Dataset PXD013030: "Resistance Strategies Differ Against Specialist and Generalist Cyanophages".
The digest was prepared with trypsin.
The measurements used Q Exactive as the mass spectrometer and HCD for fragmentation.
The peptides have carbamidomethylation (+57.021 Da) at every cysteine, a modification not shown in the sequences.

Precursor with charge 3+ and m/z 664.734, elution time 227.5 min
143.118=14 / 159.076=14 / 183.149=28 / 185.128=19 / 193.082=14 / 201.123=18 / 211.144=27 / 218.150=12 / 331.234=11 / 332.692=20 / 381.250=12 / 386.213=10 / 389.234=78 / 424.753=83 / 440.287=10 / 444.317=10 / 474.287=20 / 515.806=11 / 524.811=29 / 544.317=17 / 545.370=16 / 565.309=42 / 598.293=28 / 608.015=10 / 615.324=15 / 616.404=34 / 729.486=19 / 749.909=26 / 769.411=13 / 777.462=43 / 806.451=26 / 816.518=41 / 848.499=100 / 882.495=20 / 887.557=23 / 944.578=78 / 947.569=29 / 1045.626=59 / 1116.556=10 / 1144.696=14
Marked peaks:
218.150  y2
331.234  y3
444.317  y4
545.370  y5
616.404  y6
729.486  y7
816.518  y8
887.557  y9
944.578  y10
1045.626  y11
1144.696  y12
565.309  b5
332.692  b6(2+)
777.462  b7
389.234  b7(2+)
848.499  b8
424.753  b8(2+)
947.569  b9
474.287  b9(2+)
524.811  b10(2+)
201.123  y2-NH3
515.806  b10-H2O(2+)
544.317  b11-H2O(2+)
159.076  internal-TG
185.128  internal-LA
Best hit: RVPPDVLAVTGASLATLLAK, 99%
Theoretical neutral mass: 1991.1779 Da
Intensity explained: 76%
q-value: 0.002
Cleavage: one end was not made by the enzyme